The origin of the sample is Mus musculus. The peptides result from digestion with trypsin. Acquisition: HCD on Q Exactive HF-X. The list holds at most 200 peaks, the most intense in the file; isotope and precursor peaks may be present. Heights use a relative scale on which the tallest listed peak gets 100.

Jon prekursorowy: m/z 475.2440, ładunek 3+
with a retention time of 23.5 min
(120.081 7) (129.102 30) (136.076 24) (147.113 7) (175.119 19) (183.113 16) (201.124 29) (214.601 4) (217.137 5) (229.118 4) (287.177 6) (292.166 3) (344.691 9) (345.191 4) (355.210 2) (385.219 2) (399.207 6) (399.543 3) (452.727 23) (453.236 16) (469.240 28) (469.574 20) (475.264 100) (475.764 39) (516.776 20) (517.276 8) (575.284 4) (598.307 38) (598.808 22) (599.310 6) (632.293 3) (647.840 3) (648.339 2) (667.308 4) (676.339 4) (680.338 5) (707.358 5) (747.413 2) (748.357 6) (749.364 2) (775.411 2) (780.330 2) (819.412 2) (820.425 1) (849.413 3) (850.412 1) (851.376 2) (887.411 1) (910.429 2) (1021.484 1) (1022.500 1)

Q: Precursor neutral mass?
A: The m/z less the proton mass (1.00728), all multiplied by 3, is 1422.710 Da.

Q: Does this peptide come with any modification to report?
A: No, none.

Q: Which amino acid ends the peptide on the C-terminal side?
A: Arginine (R).

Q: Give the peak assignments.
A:
175.119  y1 +R
287.177  y4++ +RLE
344.691  y5++ +D
452.727  y7++ +SE
516.776  y8++ +K
598.307  y9++ +Y
399.207  y9+++
647.840  y10++ +V
229.118  b2 +EV
851.376  b7
201.124  a2
469.240  precursor-H2O+++
292.166  int(YK)
385.219  int(DRL)
136.076  imm. Y
345.191  y5++ iso1
399.543  y9+++ iso1
469.574  precursor-H2O+++ iso1
517.276  y8++ iso1
598.808  y9++ iso1
599.310  y9++ iso2
648.339  y10++ iso1

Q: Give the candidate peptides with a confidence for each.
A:
  EVYKSEDRLER 99%